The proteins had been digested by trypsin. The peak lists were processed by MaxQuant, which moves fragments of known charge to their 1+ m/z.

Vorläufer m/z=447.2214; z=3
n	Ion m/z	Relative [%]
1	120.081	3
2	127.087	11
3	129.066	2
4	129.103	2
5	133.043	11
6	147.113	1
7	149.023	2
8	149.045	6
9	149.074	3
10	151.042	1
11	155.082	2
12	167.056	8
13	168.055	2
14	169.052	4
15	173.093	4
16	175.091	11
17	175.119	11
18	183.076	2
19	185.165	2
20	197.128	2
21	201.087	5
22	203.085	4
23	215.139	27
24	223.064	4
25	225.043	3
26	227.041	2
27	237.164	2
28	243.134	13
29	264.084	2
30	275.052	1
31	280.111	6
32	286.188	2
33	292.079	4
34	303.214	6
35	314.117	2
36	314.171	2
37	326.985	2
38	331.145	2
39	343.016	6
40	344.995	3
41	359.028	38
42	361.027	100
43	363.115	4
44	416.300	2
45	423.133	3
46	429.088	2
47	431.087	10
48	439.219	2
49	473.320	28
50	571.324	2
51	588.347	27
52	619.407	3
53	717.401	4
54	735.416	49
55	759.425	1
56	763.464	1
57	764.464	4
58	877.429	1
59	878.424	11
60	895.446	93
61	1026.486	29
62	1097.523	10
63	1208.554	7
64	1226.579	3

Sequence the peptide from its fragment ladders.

Charge 3+ and m/z 447.2214 put the neutral mass of the precursor at 1338.642 Da.

Start at 19.018 (water plus a proton) and follow the y series from the C-terminus:
y1 175.119: +156.101 = R
y2 303.214: +128.095 = K
y3 416.300: +113.086 = L/I
y4 473.320: +57.020 = G
y5 588.347: +115.027 = D
y6 735.416: +147.069 = F
y7 895.446: +160.030 = C(+57.02)
y8 1026.486: +131.040 = M
y9 1097.523: +71.037 = A
Difference between MH+ and the last y ion: 242.13 = a gap that fits E + L/I, or K + N (order open)

Starting from a proton (1.007), the b series reads from the N-terminus:
b2 243.134: +242.127 = a gap that fits E + L/I, or K + N (order open)
b3 314.171: +71.037 = A

Putting the steps together: [242.127 Da]AMC[+57.0215]FDGLKR. This is not a full sequence. Read L as L or I.

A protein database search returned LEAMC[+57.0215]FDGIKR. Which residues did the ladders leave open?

242.127 = LE (calculated 242.127)
Its calculated mass is 1338.642 Da, and the precursor gives 1338.642.

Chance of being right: 99%
What each peak is: {"120.081": "Imm-F", "133.043": "Imm-C(cam)", "173.093": "internal EA-CO", "175.091": "internal AM-CO", "175.119": "y_1", "183.076": "internal EA-H2O", "201.087": "internal EA", "203.085": "internal AM", "215.139": "a_2", "237.164": "y_4^2", "243.134": "b_2", "264.084": "internal MC[+57.0215]-CO", "286.188": "y_2-NH3", "292.079": "internal MC[+57.0215]", "303.214": "y_2", "314.171": "b_3", "363.115": "internal AMC[+57.0215]", "416.300": "y_3", "423.133": "internal C[+57.0215]FD", "439.219": "y_7-H2O^2", "473.320": "y_4", "571.324": "y_5-NH3", "588.347": "y_5", "717.401": "y_6-H2O", "735.416": "y_6", "877.429": "y_7-H2O", "878.424": "y_7-NH3", "895.446": "y_7", "1026.486": "y_8", "1097.523": "y_9", "1208.554": "y_10-H2O"}